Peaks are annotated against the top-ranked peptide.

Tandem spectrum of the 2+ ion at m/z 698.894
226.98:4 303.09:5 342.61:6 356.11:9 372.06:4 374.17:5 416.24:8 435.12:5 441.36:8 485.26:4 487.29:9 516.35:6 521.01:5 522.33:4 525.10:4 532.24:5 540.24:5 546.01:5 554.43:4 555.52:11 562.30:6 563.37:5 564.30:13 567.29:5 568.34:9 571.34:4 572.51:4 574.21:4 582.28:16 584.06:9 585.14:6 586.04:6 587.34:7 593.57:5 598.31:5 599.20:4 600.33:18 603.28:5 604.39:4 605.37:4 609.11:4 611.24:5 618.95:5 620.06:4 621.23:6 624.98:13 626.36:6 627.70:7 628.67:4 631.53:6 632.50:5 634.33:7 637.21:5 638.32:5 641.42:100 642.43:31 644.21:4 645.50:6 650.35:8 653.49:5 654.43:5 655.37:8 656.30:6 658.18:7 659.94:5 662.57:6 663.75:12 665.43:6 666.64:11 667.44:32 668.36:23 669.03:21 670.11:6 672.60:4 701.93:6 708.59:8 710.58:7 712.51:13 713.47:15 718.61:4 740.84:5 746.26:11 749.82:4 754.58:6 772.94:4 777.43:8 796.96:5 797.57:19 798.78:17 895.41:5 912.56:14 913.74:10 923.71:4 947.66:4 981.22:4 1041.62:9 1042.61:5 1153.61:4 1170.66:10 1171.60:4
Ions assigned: [(416.24, "y3 +LQR"), (587.34, "y4 +K[Carbamyl]"), (797.57, "y6 +LP"), (912.56, "y7 +D"), (1041.62, "y8 +E"), (1170.66, "y9 +E"), (356.11, "b3 +LLE"), (485.26, "b4 +E"), (600.33, "b5 +D"), (713.47, "b6 +L"), (667.44, "y5-NH3"), (1153.61, "y9-NH3"), (582.28, "b5-H2O"), (913.74, "y7 isotope"), (1042.61, "y8 isotope"), (1171.60, "y9 isotope")]
Hits:
- LLEEDLPK[Carbamyl]LQR (confidence 90%)
Formula: C61H105N17O20; Intensity explained: 22%; Bonds covered: 7 of 10; Precursor neutral mass: 1395.773 Da

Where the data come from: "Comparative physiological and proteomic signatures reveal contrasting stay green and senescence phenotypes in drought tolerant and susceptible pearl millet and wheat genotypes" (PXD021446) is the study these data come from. Species in the dataset: Triticum aestivum and [Pennisetum] glaucum subsp. monodii. Sample details: extract: total protein, SDS-PAGE pre-fractionated, in-gel tryptic digest. The peptides result from digestion with trypsin. The instrument was LTQ Orbitrap Elite, and the fragmentation method was CID. Fragment m/z values are accurate only to about 0.5.